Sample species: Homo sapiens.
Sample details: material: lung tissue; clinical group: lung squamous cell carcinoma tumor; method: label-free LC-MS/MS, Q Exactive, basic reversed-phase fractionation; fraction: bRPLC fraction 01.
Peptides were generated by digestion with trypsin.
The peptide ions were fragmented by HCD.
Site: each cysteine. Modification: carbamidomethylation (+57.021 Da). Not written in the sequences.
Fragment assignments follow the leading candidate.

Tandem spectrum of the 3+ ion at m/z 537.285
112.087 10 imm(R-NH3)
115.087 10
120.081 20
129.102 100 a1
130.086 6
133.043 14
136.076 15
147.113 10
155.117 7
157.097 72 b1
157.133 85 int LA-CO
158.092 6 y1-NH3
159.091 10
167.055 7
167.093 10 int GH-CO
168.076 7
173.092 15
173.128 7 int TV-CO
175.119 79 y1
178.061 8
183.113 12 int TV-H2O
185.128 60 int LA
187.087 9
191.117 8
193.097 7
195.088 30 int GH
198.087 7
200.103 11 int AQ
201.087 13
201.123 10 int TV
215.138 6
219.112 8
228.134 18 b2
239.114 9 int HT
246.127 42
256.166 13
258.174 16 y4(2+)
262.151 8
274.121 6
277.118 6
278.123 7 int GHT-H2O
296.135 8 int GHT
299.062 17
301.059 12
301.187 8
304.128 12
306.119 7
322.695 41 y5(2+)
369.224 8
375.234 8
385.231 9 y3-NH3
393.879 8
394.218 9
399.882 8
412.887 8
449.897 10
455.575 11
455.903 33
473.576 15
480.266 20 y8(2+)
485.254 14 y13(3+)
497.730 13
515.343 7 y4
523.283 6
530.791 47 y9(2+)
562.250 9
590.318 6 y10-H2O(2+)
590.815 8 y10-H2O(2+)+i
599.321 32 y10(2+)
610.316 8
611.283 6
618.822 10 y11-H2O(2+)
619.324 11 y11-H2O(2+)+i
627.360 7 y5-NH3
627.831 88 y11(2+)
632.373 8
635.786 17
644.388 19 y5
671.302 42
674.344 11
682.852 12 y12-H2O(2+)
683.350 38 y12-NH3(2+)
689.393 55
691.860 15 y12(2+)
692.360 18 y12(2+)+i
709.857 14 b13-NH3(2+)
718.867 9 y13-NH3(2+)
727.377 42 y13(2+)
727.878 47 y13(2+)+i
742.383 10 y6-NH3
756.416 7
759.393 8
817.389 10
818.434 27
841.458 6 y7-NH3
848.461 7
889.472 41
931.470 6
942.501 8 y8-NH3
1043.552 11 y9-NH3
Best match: [+43.0058]-LAQGHTTVDELARR (0.99)
Mods: carbamylation on the N-terminus
Elemental formula: C66H112N24O23
Theoretical neutral mass: 1608.8332 Da
Source protein: Plectin (PLEC, Q15149)
Protein's organism: Homo sapiens
Neutral mass: 1608.833 Da
Order taken from the database: T7-D9, L11-R13